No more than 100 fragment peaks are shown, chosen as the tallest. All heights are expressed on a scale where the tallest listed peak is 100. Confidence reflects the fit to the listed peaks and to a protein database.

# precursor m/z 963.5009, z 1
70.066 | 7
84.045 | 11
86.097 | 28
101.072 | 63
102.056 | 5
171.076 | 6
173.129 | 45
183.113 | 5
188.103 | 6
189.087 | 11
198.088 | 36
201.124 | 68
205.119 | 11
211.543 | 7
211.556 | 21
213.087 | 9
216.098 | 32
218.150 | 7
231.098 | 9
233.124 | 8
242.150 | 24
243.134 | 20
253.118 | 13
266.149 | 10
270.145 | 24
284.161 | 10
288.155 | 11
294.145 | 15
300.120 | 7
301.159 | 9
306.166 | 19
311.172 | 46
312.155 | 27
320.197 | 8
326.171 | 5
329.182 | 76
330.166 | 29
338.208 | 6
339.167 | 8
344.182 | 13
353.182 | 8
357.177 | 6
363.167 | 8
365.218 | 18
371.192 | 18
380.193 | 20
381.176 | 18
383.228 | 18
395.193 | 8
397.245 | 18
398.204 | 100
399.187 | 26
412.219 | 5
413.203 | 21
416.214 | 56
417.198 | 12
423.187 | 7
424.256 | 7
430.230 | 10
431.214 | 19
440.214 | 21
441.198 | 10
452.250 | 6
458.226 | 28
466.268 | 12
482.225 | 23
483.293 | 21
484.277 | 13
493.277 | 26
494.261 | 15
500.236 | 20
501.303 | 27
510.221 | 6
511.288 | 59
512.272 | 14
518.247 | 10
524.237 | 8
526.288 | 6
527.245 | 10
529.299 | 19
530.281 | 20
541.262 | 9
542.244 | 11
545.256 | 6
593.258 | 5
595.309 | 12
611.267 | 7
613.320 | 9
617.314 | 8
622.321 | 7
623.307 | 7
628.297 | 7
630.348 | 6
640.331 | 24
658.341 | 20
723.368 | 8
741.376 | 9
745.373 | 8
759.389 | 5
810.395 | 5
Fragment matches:
y2 +SV: 205.119
y3 +T: 306.166
b2 +SL: 201.124
b3 +Q: 329.182
b4 +S: 416.214
b5 +L: 529.299
b6 +E: 658.341
b7 +T: 759.389
y3-H2O: 288.155
y4-H2O: 417.198
y5-H2O: 530.281
y6-H2O: 617.314
y7-H2O: 745.373
b4-H2O: 398.204
b4-NH3: 399.187
b5-H2O: 511.288
b5-NH3: 512.272
b6-H2O: 640.331
b7-H2O: 741.376
a2: 173.129
a5: 501.303
a6: 630.348
int(SLE-H2O): 312.155
int(LET-H2O): 326.171
int(SLE): 330.166
int(LET): 344.182
int(SLET): 431.214
int(QSLE): 458.226
immonium E-H2O: 84.045
immonium L/I: 86.097
immonium Q: 101.072
immonium E: 102.056
Rank 1: SLQSLETSV [98%]
Mods: none
Elemental formula: C40H70N10O17
Precursor mass error: +1.6 ppm
Matched intensity: 50%
Bonds covered: 6 of 8
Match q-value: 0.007
From protein: Plasma membrane calcium-transporting ATPase 4 (ATP2B4, P23634)
Protein positions: 1233-1241
Residues the ladder does not order: S1-L2, S8-V9

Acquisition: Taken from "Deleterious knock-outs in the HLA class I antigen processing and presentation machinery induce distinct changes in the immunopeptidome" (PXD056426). Sample species: Homo sapiens. The study examines how knocking out single genes of the HLA class I antigen processing and presentation machinery (B2M, TAP1, TAP2, TAPBP, IRF2, PDIA3, ERAP1, GANAB, SPPL3, CANX, CALR) in isogenic HAP1 cells changes the presented immunopeptidome compared with wild type cells. Three biological replicates per clone were immunoprecipitated for HLA-I peptides and measured by DDA and DIA, alongside shotgun proteomics. Sample details: strain: HAP1; material: cultured cells; extract: HLA class I immunopeptides (W6/32 immunoprecipitation). A protease was not used on the sample before the peptides were measured. The fragmentation method was HCD, and the measurements were made on Q Exactive HF.